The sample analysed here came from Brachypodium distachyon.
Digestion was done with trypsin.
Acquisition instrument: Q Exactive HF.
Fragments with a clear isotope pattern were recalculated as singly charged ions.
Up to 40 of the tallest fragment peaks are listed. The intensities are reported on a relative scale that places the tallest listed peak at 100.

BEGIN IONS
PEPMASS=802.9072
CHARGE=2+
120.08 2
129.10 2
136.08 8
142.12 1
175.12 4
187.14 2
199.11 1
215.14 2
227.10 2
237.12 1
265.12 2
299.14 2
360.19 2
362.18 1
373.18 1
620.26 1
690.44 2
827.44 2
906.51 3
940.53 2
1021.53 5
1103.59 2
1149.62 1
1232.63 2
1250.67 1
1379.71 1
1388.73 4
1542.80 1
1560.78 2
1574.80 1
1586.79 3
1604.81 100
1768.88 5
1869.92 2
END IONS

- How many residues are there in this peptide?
  13 residues in total.

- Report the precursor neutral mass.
  1603.800 Da [(m/z − 1.00728) × 2].

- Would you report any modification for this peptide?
  No, none to report.

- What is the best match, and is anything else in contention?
  SEREYLTFLSGFR (firm, 99%)

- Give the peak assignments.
  prec+ 1604.81
imm. Y 136.08
y1+ 175.12
y11+ 1388.73
imm. F 120.08
y7+ 827.44
y10+ 1232.63
y9+ 1103.59
y8+ 940.53
b3+ 373.18
y3-NH3+ 362.18

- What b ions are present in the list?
  b3.